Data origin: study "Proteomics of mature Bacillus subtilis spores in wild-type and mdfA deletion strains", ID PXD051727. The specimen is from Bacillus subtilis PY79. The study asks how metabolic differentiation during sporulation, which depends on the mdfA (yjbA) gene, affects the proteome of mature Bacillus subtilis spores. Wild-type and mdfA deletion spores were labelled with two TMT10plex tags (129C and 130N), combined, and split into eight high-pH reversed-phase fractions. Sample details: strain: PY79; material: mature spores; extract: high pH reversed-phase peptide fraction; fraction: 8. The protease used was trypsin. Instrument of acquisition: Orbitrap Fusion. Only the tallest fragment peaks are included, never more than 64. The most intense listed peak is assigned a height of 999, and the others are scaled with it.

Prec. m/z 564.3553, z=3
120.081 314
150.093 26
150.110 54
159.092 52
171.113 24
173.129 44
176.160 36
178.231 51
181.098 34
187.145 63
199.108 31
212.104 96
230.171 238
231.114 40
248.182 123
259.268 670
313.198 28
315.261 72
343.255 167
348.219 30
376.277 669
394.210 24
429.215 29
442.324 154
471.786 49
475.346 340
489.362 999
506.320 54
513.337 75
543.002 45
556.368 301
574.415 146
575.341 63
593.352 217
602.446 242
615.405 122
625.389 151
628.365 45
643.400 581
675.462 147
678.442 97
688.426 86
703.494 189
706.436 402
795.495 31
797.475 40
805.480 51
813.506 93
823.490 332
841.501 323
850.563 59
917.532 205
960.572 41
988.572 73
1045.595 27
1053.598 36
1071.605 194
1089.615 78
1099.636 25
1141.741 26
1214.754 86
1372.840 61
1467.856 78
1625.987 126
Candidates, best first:
1. [TMT6plex]-IVNSPTFTIIK[TMT6plex] (confidence 0.99)
Modifications: a TMT 6/10/11-plex tag on the N-terminus and a TMT 6/10/11-plex tag on K11
Formula: C74[13C]8H137N15[15N]2O20
Backbone bonds with an ion: 9 of 10
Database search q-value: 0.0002
Species: Bacillus subtilis
Order taken from the database: P5-T6
Ions assigned: 120.081 [imm. F]; 171.113 [int PT-CO]; 181.098 [int PT-H2O]; 199.108 [int PT]; 230.171 [intact tag]; 315.261 [a1]; 343.255 [b1]; 376.277 [y1]; 442.324 [b2]; 489.362 [y2]; 556.368 [b3]; 602.446 [y3]; 615.405 [a4]; 625.389 [b4-H2O]; 643.400 [b4]; 703.494 [y4]; 813.506 [a6]; 823.490 [b6-H2O]; 841.501 [b6]; 850.563 [y5]; 960.572 [a7]; 988.572 [b7]; 1071.605 [b8-H2O]; 1089.615 [b8]